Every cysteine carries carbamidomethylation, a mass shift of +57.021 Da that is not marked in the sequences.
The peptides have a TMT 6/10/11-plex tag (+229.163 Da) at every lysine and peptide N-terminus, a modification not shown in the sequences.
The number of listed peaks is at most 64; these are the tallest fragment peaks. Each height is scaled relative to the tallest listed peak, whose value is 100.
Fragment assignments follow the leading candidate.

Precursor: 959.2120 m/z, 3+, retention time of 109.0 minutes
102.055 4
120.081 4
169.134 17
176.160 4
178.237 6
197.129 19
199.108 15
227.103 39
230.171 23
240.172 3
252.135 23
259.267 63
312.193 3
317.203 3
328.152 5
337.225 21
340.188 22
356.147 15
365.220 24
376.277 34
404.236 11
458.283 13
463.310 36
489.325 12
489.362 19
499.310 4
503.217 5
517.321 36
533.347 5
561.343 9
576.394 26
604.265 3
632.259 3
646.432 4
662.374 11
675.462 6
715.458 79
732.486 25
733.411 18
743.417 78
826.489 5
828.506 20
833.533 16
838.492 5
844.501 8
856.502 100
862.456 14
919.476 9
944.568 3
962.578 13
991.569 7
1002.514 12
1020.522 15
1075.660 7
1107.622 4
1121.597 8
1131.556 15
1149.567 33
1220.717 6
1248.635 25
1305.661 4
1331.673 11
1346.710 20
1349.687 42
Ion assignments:
ion	m/z
y1 +K	376.277
y2 +L	489.362
y4 +PE	715.458
y5 +E	844.501
y6 +F	991.569
y9 +PEE	1346.710
b1 +S	317.203
b2 +S	404.236
b3 +L	517.321
b5 +PE	743.417
b6 +L	856.502
b9 +PPG	1107.622
b10 +L	1220.717
y5-H2O	826.489
b3-H2O	499.310
b6-H2O	838.492
a3	489.325
a6	828.506
internal PPG	252.135
internal LPE	340.188
internal PEE	356.147
internal LPPG	365.220
internal PEEF	503.217
internal PPGLPV	561.343
internal PEEFE	632.259
E immonium	102.055
F immonium	120.081
cleaved tag	230.171
Putative peptide: SSLPELPPGLPVIPEEFEPELK
Match probability: 0.99
Modifications: only the fixed ones
Molecular formula: C129[13C]8H217N25[15N]2O39
Calculated mass: 2874.6036 Da
Mass error: +3.7 ppm
Share of listed intensity explained: 51%
Cleavages seen: 13 of 21
Protein: Ribosomal RNA small subunit methyltransferase H (rsmH, Q07876)
Location: 258-279
Neutral mass: 2874.614 Da
Stretches of unproven order: P4-E5, P7-G9, P11-I13, P14-E16, P19-E20

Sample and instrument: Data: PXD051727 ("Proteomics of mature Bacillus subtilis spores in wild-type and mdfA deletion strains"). Species sampled: Bacillus subtilis PY79. Recorded for this sample: strain: PY79; material: mature spores; extract: high pH reversed-phase peptide fraction; fraction: 4. Digestion was done with trypsin. Acquisition was done on Orbitrap Fusion.